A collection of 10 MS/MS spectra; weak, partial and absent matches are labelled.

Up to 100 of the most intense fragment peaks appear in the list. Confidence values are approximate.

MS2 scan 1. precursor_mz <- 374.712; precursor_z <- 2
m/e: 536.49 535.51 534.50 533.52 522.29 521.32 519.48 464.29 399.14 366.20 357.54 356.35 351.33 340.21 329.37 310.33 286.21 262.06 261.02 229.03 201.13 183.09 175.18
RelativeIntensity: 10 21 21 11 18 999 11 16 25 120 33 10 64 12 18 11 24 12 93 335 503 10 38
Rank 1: none found
Neutral mass: 747.409 Da

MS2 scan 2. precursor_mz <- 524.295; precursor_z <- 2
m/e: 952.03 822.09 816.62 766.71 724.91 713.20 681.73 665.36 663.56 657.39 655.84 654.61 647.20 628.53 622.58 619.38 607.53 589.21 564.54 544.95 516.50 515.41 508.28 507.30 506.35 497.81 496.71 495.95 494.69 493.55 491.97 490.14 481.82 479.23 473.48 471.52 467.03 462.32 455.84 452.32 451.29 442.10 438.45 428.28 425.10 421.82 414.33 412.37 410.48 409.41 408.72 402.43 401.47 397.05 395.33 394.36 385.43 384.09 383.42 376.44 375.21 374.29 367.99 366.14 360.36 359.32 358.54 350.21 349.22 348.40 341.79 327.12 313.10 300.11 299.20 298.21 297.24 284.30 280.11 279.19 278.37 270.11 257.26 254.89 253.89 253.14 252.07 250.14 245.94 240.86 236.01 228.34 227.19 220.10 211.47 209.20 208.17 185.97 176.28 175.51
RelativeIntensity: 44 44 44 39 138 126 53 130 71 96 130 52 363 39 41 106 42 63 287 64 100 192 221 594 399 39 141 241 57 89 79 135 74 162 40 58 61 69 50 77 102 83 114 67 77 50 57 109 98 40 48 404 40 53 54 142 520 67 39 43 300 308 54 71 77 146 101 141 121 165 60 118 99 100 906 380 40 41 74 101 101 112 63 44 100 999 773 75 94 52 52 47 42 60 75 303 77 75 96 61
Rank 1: no reliable match
Neutral mass: 1046.575 Da

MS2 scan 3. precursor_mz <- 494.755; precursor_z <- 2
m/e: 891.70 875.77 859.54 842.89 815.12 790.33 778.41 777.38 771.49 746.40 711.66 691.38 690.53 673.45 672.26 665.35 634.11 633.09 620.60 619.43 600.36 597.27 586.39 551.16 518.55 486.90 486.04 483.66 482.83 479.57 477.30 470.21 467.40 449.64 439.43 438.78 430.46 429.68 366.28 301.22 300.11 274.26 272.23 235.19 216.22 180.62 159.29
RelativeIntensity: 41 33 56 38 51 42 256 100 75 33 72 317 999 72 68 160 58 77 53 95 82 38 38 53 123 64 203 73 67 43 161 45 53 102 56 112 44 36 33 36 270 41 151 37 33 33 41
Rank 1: unidentified
Neutral mass: 987.495 Da

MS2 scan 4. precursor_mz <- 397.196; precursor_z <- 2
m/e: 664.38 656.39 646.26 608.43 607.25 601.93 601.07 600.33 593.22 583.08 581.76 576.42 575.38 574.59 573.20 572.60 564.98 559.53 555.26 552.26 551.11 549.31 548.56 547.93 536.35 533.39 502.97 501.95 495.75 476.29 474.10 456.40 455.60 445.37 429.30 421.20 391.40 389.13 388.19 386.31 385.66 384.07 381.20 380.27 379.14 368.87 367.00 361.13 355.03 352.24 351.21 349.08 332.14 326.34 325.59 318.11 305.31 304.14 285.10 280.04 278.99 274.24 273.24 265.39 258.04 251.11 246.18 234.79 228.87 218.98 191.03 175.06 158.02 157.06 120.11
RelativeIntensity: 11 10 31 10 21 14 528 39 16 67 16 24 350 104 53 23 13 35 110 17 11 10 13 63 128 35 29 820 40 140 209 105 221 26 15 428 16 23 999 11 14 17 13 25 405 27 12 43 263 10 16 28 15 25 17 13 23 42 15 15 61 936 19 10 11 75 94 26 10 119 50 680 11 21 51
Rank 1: FAVDDAR
ID confidence: 80%
Neutral mass: 792.377 Da
Ions assigned: 388.19: precursor-H2O 2+, 175.06: y1, 575.38: y5, 476.29: y4, 218.98: b2, 246.18: y2, 191.03: a2, 361.13: y3, 646.26: y6, 576.42: y5 isotope, 157.06: y1-H2O

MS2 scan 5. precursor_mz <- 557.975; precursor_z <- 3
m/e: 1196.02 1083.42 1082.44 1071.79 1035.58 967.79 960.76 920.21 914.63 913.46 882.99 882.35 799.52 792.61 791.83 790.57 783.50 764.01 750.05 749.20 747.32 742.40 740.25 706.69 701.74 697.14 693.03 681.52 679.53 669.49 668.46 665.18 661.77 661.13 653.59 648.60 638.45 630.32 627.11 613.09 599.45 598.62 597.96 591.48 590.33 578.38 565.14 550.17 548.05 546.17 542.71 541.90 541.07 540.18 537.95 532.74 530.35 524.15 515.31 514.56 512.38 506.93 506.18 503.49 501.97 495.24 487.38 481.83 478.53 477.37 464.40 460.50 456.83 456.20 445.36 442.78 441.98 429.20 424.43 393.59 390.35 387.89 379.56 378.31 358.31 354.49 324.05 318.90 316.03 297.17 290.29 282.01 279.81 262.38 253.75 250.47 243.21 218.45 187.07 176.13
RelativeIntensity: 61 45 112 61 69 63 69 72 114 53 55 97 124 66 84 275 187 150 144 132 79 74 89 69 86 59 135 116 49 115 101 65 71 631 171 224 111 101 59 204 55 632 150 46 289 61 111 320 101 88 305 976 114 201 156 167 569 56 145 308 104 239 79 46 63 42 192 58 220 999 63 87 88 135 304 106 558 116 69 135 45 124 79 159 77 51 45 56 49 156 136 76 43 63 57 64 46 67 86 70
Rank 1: SSLRPEIVEALVC[Carbamidomethyl]AK
ID confidence: 98%
Modified residues: carbamidomethylation on C13; Matched intensity: 37%; Neutral mass: 1670.903 Da
Ions assigned: 477.37: y4, 541.90: b10 2+, 598.62: b11 2+, 661.13: y6, 441.98: b8 2+, 445.36: y8 2+, 590.33: y5, 790.57: y7, 478.53: y4 isotope, 783.50: b7, 378.31: y3, 693.03: y12 2+, 501.97: y9 2+, 591.48: y5 isotope

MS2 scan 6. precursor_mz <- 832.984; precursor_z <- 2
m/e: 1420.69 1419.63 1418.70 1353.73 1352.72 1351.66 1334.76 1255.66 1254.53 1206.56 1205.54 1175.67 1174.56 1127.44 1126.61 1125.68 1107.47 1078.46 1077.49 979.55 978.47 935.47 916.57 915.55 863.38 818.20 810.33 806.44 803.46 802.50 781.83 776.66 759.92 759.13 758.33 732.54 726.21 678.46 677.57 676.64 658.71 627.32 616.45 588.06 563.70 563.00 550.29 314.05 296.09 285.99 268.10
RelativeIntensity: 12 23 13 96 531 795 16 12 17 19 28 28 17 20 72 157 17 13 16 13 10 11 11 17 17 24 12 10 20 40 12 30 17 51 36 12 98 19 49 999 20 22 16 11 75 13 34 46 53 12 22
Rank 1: [Acetyl]-ATVPEPLIWEIVKK
ID confidence: 99%
Modified residues: acetylation on the N-terminus; Matched intensity: 76%; Neutral mass: 1663.953 Da
Ions assigned: 676.64: y11 2+, 1351.66: y11, 1352.72: y11 isotope, 1125.68: y9, 726.21: y12 2+, 1126.61: y9 isotope, 296.09: b3-H2O, 314.05: b3, 802.50: y6, 776.66: y13 2+, 803.46: y6 isotope

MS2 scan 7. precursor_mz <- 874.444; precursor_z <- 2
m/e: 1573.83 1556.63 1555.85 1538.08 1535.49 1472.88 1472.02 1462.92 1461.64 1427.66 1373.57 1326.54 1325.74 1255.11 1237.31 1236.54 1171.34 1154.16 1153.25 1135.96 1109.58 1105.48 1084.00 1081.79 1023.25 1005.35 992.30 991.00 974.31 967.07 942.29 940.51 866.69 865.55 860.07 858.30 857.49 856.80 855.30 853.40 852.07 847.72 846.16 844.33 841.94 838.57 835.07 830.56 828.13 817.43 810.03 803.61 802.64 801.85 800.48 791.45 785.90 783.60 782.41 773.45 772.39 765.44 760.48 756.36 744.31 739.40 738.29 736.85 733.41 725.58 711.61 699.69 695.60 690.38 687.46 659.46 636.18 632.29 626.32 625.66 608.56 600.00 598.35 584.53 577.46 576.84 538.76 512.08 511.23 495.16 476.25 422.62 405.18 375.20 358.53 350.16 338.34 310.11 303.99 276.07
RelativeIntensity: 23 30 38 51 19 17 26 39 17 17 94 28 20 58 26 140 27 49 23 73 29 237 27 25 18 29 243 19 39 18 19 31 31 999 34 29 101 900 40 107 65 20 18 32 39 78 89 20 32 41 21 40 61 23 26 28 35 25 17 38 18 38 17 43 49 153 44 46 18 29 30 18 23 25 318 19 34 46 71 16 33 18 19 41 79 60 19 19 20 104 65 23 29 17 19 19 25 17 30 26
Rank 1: QFVHMLNSTLTATER
ID confidence: 99%
Modified residues: none; Matched intensity: 47%; Neutral mass: 1746.873 Da
Ions assigned: 865.55: precursor-H2O 2+, 687.46: y12 2+, 992.30: y9, 1105.48: y10, 739.40: b6-NH3, 1236.54: y11, 853.40: b7-NH3, 495.16: b4-NH3, 1373.57: y12, 626.32: b5-NH3, 476.25: y4, 736.85: y13 2+, 738.29: b6-H2O, 756.36: b6, 974.31: y9-H2O, 773.45: y7-H2O, 303.99: y2, 405.18: y3, 791.45: y7, 1326.54: b12-NH3, 276.07: b2, 690.38: y6, 1573.83: b14

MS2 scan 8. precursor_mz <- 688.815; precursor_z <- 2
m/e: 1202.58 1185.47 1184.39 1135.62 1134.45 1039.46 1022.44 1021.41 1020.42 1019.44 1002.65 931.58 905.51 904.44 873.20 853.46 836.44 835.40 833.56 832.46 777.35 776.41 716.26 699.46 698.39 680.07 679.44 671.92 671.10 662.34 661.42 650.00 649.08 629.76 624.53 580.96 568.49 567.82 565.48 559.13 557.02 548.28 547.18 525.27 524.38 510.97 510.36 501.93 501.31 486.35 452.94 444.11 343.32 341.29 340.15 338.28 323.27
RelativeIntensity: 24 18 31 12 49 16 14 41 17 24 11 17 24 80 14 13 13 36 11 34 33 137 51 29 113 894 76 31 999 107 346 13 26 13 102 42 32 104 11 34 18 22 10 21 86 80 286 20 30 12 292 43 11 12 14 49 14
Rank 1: EIDDKDHWYR
ID confidence: 99%
Modified residues: none; Matched intensity: 63%; Neutral mass: 1375.615 Da
Ions assigned: 680.07: precursor-H2O 2+, 661.42: y4, 452.94: y6 2+, 510.36: y7 2+, 776.41: y5, 698.39: b6-H2O, 662.34: y4 isotope, 567.82: y8 2+, 624.53: y9 2+, 524.38: y3, 904.44: y6, 716.26: b6, 1134.45: y8, 338.28: y2, 1021.41: b8-H2O, 835.40: b7-H2O, 777.35: y5 isotope, 501.31: y7-H2O 2+, 905.51: y6 isotope, 1202.58: b9, 1019.44: y7, 525.27: y3 isotope, 1020.42: y7 isotope, 1135.62: y8 isotope

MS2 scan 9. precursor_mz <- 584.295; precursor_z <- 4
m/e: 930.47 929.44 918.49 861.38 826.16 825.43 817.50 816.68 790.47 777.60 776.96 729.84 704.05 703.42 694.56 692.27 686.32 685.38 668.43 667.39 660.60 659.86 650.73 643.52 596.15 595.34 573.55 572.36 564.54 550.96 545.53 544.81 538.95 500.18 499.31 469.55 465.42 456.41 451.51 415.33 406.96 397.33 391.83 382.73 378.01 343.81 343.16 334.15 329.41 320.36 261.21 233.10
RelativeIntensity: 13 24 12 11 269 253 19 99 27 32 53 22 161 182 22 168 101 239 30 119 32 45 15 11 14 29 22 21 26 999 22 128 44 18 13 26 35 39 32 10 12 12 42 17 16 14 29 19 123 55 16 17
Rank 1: FITHSVPFSEINTAFDLMHK
ID confidence: 99%
Modified residues: none; Matched intensity: 69%; Neutral mass: 2333.151 Da
Ions assigned: 550.96: y14 3+, 825.43: y14 2+, 685.38: b6, 703.42: y12 2+, 692.27: y18 3+, 544.81: y14-H2O 3+, 667.39: b6-H2O, 686.32: b6 isotope, 816.68: y14-H2O 2+, 776.96: y13 2+, 659.86: y11 2+, 538.95: y9 2+, 465.42: b8 2+, 668.43: b6-H2O isotope, 343.16: b6 2+, 595.34: y10 2+, 790.47: y6, 929.44: b8, 573.55: b10 2+, 930.47: b8 isotope

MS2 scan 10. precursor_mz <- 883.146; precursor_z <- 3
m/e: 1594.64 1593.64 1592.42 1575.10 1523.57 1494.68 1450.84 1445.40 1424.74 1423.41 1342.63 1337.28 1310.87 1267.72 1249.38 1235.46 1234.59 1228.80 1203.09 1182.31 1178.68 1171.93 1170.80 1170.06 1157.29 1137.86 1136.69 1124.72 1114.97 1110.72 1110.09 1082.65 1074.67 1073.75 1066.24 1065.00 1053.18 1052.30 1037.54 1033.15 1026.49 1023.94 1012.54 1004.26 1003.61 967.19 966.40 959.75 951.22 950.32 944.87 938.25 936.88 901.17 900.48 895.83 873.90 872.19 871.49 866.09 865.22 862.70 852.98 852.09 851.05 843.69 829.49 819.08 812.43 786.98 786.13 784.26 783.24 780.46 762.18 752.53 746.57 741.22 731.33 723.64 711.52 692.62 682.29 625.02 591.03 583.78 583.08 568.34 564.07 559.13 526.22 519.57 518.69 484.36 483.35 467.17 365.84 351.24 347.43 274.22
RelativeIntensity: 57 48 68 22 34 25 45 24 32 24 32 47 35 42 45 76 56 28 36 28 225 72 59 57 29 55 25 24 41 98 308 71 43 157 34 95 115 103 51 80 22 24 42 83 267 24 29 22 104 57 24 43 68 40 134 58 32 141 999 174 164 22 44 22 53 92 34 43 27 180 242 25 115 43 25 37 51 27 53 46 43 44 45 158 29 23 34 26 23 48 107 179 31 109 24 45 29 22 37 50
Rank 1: QYHNVNINVAVQTEHGLFVPVIR
ID confidence: 99%
Modified residues: none; Matched intensity: 30%; Neutral mass: 2646.416 Da
Ions assigned: 1110.09: y20 2+, 1003.61: y18 2+, 786.13: y21 3+, 1178.68: y21 2+, 519.57: y9 2+, 1073.75: b19-H2O 2+, 900.48: y8, 1053.18: y19 2+, 783.24: y14 2+, 484.36: y4, 526.22: b4-NH3, 843.69: y7, 1033.15: b18 2+, 1037.54: y9, 1267.72: y11

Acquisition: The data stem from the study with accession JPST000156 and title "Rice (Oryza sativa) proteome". Source organism: Oryza sativa. The enzyme used for digestion was trypsin. The measurements were made on LTQ Orbitrap. Fragment m/z values are accurate only to about 0.5.